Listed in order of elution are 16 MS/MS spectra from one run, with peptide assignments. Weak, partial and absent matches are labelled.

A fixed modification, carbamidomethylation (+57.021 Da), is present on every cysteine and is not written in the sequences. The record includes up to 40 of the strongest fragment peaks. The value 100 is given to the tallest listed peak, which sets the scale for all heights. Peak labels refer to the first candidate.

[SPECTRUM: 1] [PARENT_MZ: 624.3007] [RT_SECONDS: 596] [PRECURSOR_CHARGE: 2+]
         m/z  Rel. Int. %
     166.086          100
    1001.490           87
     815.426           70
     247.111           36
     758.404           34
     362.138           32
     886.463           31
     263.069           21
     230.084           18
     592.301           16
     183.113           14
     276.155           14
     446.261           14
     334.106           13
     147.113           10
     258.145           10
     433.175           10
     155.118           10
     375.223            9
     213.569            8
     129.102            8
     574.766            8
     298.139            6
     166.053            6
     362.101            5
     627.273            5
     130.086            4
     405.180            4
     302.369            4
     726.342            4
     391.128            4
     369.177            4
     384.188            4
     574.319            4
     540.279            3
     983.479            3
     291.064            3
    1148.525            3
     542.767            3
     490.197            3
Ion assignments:
- 147.113: y1 +K
- 276.155: y2 +E
- 375.223: y3 +V
- 446.261: y4 +A
- 574.319: y5 +Q
- 758.404: y7 +PS
- 815.426: y8 +G
- 886.463: y9 +A
- 1001.490: y10 +D
- 1148.525: y11 +M(ox)
- 574.766: y11^2
- 247.111: b2 +VM(ox)
- 362.138: b3 +D
- 433.175: b4 +A
- 490.197: b5 +G
- 129.102: y1-H2O
- 130.086: y1-NH3
- 258.145: y2-H2O
- 983.479: y10-H2O
- 542.767: y11-CH4SO^2
- 183.113: b2-CH4SO
- 298.139: b3-CH4SO
- 369.177: b4-CH4SO
- 405.180: a4
- 592.301: parent-CH4SO^2
- 263.069: internal M(ox)D
- 334.106: internal M(ox)DA
- 384.188: internal PSQA
- 391.128: internal M(ox)DAG
Ranking:
  VM(ox)DAGPSQAVEK | 0.99
Elemental formula: C51H86N14O20S | Measured neutral mass: 1246.587 Da

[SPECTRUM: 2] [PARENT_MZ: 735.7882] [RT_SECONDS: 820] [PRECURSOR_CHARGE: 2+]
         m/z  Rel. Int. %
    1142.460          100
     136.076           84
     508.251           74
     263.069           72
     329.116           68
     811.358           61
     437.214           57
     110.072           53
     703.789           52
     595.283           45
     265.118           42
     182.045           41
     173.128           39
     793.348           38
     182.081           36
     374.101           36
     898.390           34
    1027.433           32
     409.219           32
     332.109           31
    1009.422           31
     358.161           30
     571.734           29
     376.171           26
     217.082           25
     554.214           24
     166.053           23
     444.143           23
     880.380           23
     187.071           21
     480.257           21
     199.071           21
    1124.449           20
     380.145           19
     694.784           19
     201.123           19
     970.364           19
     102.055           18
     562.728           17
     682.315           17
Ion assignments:
- 182.081: y1 +Y
- 329.116: y2 +M(ox)
- 444.143: y3 +D
- 187.071: b2 +GE
- 437.214: b4 +LH
- 508.251: b5 +A
- 595.283: b6 +S
- 682.315: b7 +S
- 811.358: b8 +E
- 898.390: b9 +S
- 1027.433: b10 +E
- 1142.460: b11 +D
- 571.734: b11^2
- 265.118: y2-CH4SO
- 380.145: y3-CH4SO
- 970.364: y9-CH4SO
- 793.348: b8-H2O
- 880.380: b9-H2O
- 1009.422: b10-H2O
- 1124.449: b11-H2O
- 562.728: b11-H2O^2
- 409.219: a4
- 480.257: a5
- 703.789: parent-CH4SO^2
- 199.071: internal SE-H2O
- 217.082: internal SE
- 263.069: internal DM(ox)
- 332.109: internal SED
- 102.055: imm E
- 110.072: imm H
- 136.076: imm Y
Ranking:
  GELHASSESEDM(ox)Y | 0.99
Elemental formula: C59H87N15O27S | Measured neutral mass: 1469.562 Da

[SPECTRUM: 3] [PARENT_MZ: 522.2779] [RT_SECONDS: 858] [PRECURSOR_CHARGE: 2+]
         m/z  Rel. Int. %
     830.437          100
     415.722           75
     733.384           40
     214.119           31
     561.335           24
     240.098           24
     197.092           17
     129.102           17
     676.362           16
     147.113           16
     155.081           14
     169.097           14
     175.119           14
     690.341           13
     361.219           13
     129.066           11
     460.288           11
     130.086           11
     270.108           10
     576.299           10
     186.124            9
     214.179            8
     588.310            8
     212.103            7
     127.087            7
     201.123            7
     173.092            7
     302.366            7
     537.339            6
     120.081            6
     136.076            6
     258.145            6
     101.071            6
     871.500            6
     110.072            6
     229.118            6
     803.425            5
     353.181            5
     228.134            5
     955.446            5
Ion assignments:
- 175.119: y1 +R
- 361.219: y3 +SV
- 460.288: y4 +V
- 561.335: y5 +T
- 676.362: y6 +D
- 733.384: y7 +G
- 830.437: y8 +P
- 415.722: y8^2
- 214.119: b2 +VN
- 197.092: b2-NH3
- 186.124: a2
- 127.087: internal PG-CO
- 155.081: internal PG
- 201.123: internal TV
- 212.103: internal NP
- 270.108: internal PGD
Ranking:
  VNPGDTVSVR | 0.99
Elemental formula: C43H74N14O16 | Measured neutral mass: 1042.541 Da

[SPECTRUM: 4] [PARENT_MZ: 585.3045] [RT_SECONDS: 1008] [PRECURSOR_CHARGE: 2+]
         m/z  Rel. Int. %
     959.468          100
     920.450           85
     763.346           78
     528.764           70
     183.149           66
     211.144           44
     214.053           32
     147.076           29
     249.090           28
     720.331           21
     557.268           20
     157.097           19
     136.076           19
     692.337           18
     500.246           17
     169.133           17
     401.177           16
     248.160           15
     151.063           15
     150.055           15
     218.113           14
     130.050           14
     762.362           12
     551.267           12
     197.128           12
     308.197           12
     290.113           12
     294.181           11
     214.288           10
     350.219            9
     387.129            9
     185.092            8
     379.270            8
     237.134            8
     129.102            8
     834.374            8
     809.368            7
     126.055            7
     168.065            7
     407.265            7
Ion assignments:
- 248.160: y2 +TK
- 551.267: y5 +SSQ(deam)
- 763.346: y7 +PD
- 959.468: y9 +PV
- 528.764: y10^2 +P
- 211.144: b2 +LP
- 308.197: b3 +P
- 407.265: b4 +V
- 129.102: y1-H2O
- 183.149: a2
- 379.270: a4
- 169.133: internal PV-CO
- 197.128: internal PV
- 294.181: internal PPV
Ranking:
  LPPVPDSSQ(deam)TK | 0.95
Elemental formula: C51H84N12O19 | Measured neutral mass: 1168.594 Da

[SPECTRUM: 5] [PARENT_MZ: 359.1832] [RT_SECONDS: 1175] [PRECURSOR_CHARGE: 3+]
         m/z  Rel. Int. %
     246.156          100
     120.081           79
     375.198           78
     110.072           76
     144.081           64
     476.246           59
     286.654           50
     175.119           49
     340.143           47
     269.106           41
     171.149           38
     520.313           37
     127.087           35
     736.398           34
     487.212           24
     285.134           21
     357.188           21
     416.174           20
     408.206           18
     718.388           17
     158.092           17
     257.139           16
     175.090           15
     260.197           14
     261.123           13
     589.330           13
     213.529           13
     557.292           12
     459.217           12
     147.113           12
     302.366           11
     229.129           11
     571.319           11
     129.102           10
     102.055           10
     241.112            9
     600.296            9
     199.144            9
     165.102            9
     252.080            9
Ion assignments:
- 175.119: y1 +R
- 246.156: y2 +A
- 375.198: y3 +E
- 476.246: y4 +T
- 589.330: y5 +L
- 736.398: y6 +F
- 340.143: b3 +AMH
- 487.212: b4 +F
- 600.296: b5 +L
- 158.092: y1-NH3
- 229.129: y2-NH3
- 357.188: y3-H2O
- 459.217: y4-NH3
- 571.319: y5-H2O
- 286.654: y5-NH3^2
- 718.388: y6-H2O
- 175.090: a2
- 241.112: internal MH-CO
- 257.139: internal HF-CO
- 269.106: internal MH
- 285.134: internal HF
- 416.174: internal MHF
- 102.055: imm E
- 110.072: imm H
- 120.081: imm F
Ranking:
  AMHFLTEAR | 0.99
Elemental formula: C47H74N14O13S | Measured neutral mass: 1074.528 Da

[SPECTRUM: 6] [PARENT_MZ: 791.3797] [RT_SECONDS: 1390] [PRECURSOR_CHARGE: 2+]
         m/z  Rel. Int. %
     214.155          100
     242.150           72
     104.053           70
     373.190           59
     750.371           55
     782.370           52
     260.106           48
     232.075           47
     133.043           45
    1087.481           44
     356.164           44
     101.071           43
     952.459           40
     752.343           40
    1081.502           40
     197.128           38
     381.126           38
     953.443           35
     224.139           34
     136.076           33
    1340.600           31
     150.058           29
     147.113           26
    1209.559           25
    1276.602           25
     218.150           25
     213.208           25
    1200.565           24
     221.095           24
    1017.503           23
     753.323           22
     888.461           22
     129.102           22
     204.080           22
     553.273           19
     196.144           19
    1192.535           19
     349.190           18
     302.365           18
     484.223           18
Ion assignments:
- 147.113: y1 +K
- 218.150: y2 +A
- 349.190: y3 +M
- 752.343: y6 +M(ox)QQ
- 952.459: y8 +SI
- 1081.502: y9 +Q(deam)
- 1209.559: y10 +Q
- 1340.600: y11 +M
- 242.150: b2 +QL
- 373.190: b3 +M
- 129.102: y1-H2O
- 888.461: y8-CH4SO
- 1017.503: y9-CH4SO
- 1192.535: y10-NH3
- 1276.602: y11-CH4SO
- 224.139: b2-H2O
- 356.164: b3-NH3
- 484.223: b4-NH3
- 1087.481: b9-H2O
- 101.071: a1
- 214.155: a2
- 782.370: parent-H2O^2
- 260.106: internal MQ
- 104.053: imm M
Ranking:
  QLMQQ(deam)SIM(ox)QQMAK | 0.80
  QLMQQSIM(ox)QQ(deam)MAK | 0.10
  QLMQQSIM(ox)Q(deam)QMAK | 0.10
The peaks do not settle the modification site.
Measured neutral mass: 1580.745 Da

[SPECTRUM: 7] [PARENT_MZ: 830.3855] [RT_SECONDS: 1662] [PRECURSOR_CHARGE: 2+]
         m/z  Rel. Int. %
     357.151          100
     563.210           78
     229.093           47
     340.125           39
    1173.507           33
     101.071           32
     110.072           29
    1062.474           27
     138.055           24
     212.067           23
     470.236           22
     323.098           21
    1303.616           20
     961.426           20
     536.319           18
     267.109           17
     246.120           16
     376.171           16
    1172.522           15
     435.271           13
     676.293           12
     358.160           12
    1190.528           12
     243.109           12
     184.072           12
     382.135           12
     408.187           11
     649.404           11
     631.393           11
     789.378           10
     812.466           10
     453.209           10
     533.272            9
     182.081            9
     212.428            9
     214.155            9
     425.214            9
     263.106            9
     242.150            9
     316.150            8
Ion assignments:
- 182.081: y1 +Y
- 563.210: y4 +HED
- 676.293: y5 +I
- 789.378: y6 +L
- 961.426: y8 +GD
- 1062.474: y9 +T
- 1190.528: y10 +Q
- 1303.616: y11 +I
- 229.093: b2 +NN
- 357.151: b3 +Q
- 470.236: b4 +I
- 1172.522: y10-H2O
- 1173.507: y10-NH3
- 212.067: b2-NH3
- 340.125: b3-NH3
- 453.209: b4-NH3
- 214.155: internal QI-CO
- 242.150: internal QI
- 243.109: internal NQ
- 267.109: internal HE
- 382.135: internal HED
- 101.071: imm Q
- 110.072: imm H
Ranking:
  NNQIQTGDLIHEDY | 0.99
Elemental formula: C70H106N20O27 | Measured neutral mass: 1658.756 Da

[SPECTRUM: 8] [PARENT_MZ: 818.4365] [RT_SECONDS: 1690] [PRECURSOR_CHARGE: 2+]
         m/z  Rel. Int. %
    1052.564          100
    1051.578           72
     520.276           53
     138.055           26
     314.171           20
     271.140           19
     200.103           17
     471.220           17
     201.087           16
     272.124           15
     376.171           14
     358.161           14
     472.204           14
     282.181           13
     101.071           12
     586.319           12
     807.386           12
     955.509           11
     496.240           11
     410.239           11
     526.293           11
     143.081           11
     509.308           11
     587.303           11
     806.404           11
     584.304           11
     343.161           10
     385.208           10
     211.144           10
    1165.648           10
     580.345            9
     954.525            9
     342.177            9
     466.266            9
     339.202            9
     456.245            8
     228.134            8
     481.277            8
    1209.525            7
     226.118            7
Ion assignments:
- 587.303: y5
- 955.509: y9
- 1052.564: y10 +P
- 1165.648: y11 +L
- 143.081: b2 +AA
- 271.140: b3 +Q
- 342.177: b4 +A
- 471.220: b5 +E
- 584.304: b6 +L
- 314.171: internal AEL
- 466.266: internal PPGIT
- 101.071: imm Q
Ranking:
  AAQAELPPGITPQ(deam)DVK | 0.60
  AAQAELPPGITPQDVK isolated at M+1 | 0.15
Either deamidation, or the instrument picked a heavier isotope.
Measured neutral mass: 1634.858 Da

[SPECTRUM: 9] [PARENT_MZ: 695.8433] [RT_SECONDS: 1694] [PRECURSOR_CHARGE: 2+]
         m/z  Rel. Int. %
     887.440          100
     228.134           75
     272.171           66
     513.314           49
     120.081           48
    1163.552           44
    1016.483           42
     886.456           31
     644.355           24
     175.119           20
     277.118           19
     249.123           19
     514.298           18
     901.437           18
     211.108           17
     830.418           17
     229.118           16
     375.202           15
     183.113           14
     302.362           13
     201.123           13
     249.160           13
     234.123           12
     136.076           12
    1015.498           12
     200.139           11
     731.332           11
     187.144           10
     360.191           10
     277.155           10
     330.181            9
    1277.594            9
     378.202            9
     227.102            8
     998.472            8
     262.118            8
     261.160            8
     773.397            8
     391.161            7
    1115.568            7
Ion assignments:
- 175.119: y1 +R
- 513.314: y4 +PIQ
- 644.355: y5 +M
- 773.397: y6 +Q(deam)
- 830.418: y7 +G
- 887.440: y8 +G
- 1016.483: y9 +E
- 1163.552: y10 +F
- 1277.594: y11 +N
- 228.134: b2 +IN
- 375.202: b3 +F
- 998.472: y9-H2O
- 211.108: b2-NH3
- 200.139: a2
- 234.123: internal NF-CO
- 249.123: internal FE-CO
- 262.118: internal NF
- 277.118: internal FE
- 391.161: internal NFE
- 120.081: imm F
Ranking:
  INFEGGQ(deam)MPIQR | 0.98
Elemental formula: C60H95N17O19S | Measured neutral mass: 1389.672 Da

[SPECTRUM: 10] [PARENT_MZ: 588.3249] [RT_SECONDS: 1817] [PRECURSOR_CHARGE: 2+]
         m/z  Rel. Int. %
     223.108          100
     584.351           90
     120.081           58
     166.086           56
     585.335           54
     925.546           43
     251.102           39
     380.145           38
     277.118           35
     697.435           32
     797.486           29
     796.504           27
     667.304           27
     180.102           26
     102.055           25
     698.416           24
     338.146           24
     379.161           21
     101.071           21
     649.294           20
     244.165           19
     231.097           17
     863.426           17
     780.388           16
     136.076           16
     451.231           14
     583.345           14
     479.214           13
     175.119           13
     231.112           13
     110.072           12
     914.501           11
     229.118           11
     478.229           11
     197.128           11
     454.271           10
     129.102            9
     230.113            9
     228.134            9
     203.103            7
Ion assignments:
- 175.119: y1 +R
- 584.351: y5
- 697.435: y6 +I
- 796.504: y7 +V
- 925.546: y8 +Q(deam)
- 251.102: b2 +SY
- 380.145: b3 +Q(deam)
- 479.214: b4 +V
- 223.108: a2
- 101.071: imm Q
- 136.076: imm Y
Ranking:
  SYQ(deam)VIPQLAR | 0.85
  SYQVIPQ(deam)LAR | 0.10
The peaks do not settle the modification site.
Elemental formula: C53H86N14O16 | Measured neutral mass: 1174.635 Da

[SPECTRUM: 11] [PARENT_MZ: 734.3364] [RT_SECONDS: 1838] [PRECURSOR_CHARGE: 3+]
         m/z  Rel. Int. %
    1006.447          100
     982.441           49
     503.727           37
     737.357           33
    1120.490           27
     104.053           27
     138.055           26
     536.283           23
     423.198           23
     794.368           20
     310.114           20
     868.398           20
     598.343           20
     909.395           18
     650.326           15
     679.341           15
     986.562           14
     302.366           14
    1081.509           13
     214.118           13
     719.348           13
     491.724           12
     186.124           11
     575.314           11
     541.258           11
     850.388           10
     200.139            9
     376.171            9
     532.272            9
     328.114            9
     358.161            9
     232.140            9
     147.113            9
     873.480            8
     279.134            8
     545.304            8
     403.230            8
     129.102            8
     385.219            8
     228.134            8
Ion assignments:
- 147.113: y1 +K
- 403.230: y3 +QQ
- 532.272: y4 +E
- 679.341: y5 +F
- 794.368: y6 +D
- 909.395: y7 +D
- 1006.447: y8 +P
- 503.727: y8^2
- 1120.490: y9 +N
- 310.114: b3 +N(deam)GH
- 423.198: b4 +I
- 536.283: b5 +I
- 650.326: b6 +N
- 737.357: b7 +S
- 868.398: b8 +M
- 982.441: b9 +N
- 491.724: b9^2
- 1081.509: b10 +V
- 541.258: b10^2
- 129.102: y1-H2O
- 385.219: y3-H2O
- 719.348: b7-H2O
- 850.388: b8-H2O
- 186.124: internal NV-CO
- 200.139: internal IN-CO
- 214.118: internal NV
- 228.134: internal IN
- 328.114: internal PDD
- 104.053: imm M
Ranking:
  N(deam)GHIINSMNVNPDDFEQQK | 0.98
Elemental formula: C92H141N27O34S | Measured neutral mass: 2199.987 Da

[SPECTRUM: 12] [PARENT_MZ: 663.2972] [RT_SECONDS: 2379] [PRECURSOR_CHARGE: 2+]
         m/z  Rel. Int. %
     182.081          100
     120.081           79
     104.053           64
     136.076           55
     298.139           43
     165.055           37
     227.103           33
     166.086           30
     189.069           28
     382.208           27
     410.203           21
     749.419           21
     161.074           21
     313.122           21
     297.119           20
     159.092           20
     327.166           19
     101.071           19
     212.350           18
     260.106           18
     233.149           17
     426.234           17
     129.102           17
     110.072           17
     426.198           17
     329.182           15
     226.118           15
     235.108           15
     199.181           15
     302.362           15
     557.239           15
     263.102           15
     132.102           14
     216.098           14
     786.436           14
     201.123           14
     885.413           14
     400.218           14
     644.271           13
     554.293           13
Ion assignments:
- 182.081: y1 +Y
- 313.122: y2 +M
- 226.118: b3 +GAP
- 426.198: b5 +EA
- 557.239: b6 +M
- 644.271: b7 +S
- 885.413: b9 +QL
- 101.071: a2
- 260.106: internal AGM
- 298.139: internal APE
- 329.182: internal SQL
- 400.218: internal SQLA
- 104.053: imm M
- 136.076: imm Y
Ranking:
  GAPEAMSQLAGMY | 0.99
Elemental formula: C56H88N14O19S2 | Measured neutral mass: 1324.580 Da

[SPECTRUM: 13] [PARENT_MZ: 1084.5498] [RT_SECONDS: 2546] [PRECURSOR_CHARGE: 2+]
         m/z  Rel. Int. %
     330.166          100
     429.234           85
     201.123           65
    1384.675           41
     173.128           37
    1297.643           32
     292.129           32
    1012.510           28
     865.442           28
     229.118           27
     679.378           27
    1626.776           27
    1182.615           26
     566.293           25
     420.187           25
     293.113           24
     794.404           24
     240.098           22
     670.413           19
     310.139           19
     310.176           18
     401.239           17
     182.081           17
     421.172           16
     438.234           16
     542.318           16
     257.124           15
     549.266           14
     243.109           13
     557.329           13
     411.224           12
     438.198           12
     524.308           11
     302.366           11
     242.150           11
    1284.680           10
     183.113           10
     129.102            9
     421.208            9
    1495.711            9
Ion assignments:
- 310.176: y2 +YK
- 438.234: y3 +Q
- 566.293: y4 +Q
- 679.378: y5 +I
- 794.404: y6 +D
- 865.442: y7 +A
- 1012.510: y8 +F
- 1182.615: y10 +GL
- 1297.643: y11 +N(deam)
- 1384.675: y12 +S
- 1626.776: y14 +NQ
- 201.123: b2 +TV
- 330.166: b3 +E
- 429.234: b4 +V
- 542.318: b5 +I
- 129.102: y1-H2O
- 421.208: y3-NH3
- 549.266: y4-NH3
- 1495.711: y13-NH3
- 183.113: b2-H2O
- 411.224: b4-H2O
- 524.308: b5-H2O
- 173.128: a2
- 401.239: a4
- 229.118: internal VE
- 242.150: internal IQ
- 243.109: internal NQ
- 257.124: internal QQ
- 292.129: internal QY
- 420.187: internal QQY
Ranking:
  TVEVINQSN(deam)GLFADIQQYK | 0.99
Elemental formula: C96H150N24O33 | Measured neutral mass: 2167.085 Da

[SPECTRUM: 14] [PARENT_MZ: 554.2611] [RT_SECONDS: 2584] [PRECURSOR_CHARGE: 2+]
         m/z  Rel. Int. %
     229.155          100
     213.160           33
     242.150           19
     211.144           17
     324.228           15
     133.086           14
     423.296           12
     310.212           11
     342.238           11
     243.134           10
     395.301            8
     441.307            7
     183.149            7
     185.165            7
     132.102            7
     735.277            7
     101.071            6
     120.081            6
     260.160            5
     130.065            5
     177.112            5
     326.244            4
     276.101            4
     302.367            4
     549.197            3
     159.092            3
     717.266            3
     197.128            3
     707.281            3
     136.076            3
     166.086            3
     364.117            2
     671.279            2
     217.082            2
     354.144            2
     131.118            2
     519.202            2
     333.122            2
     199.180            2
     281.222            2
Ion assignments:
- 132.102: y1 +L
- 260.160: y2 +Q
- 217.082: b2 +SE
- 364.117: b3 +M(ox)
- 549.197: b5 +QG
- 735.277: b6 +W
- 242.150: y2-H2O
- 243.134: y2-NH3
- 671.279: b6-CH4SO
- 717.266: b6-H2O
- 707.281: a6
- 101.071: imm Q
- 159.092: imm W
Ranking:
  SEM(ox)QGWLQL | 0.90
Elemental formula: C48H74N12O16S | Measured neutral mass: 1106.508 Da

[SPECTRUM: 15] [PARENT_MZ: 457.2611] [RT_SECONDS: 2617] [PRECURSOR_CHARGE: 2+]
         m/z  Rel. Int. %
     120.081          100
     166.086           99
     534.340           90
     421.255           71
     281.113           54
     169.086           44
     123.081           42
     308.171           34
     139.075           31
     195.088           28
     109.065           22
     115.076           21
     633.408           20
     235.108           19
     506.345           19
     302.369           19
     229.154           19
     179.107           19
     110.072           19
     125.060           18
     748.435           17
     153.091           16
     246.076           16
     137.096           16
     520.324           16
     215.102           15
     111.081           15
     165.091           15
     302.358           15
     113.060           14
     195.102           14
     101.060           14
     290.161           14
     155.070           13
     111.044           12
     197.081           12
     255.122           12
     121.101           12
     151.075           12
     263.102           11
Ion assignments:
- 166.086: y1 +F
- 281.113: y2 +D
- 195.088: b2 +HG
- 308.171: b3 +I
- 421.255: b4 +L
- 534.340: b5 +I
- 633.408: b6 +V
- 748.435: b7 +D
- 263.102: y2-H2O
- 290.161: b3-H2O
- 506.345: a5
- 215.102: internal VD
- 110.072: imm H
- 120.081: imm F
Ranking:
  HGILIVDF | 0.99
Elemental formula: C44H68N10O11 | Measured neutral mass: 912.508 Da

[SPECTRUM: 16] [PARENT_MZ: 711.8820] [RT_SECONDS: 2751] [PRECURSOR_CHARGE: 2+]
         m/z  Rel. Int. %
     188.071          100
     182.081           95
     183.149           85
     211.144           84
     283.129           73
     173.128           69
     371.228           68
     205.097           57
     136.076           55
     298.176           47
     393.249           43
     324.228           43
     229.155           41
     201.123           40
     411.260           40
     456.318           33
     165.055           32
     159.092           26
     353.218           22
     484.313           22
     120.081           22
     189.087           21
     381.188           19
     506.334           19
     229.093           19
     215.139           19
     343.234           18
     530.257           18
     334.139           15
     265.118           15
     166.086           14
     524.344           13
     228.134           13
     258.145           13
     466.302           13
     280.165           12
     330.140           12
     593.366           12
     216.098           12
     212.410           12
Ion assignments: nothing assigned
Ranking: unassigned
Measured neutral mass: 1421.749 Da

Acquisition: The sample was sourced from Legionella pneumophila. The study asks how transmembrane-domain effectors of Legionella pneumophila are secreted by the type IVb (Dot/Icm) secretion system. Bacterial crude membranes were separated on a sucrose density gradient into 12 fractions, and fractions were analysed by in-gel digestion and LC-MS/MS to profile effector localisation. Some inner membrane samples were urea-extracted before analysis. Digested with trypsin. Instrument = Q Exactive; fragmentation = HCD.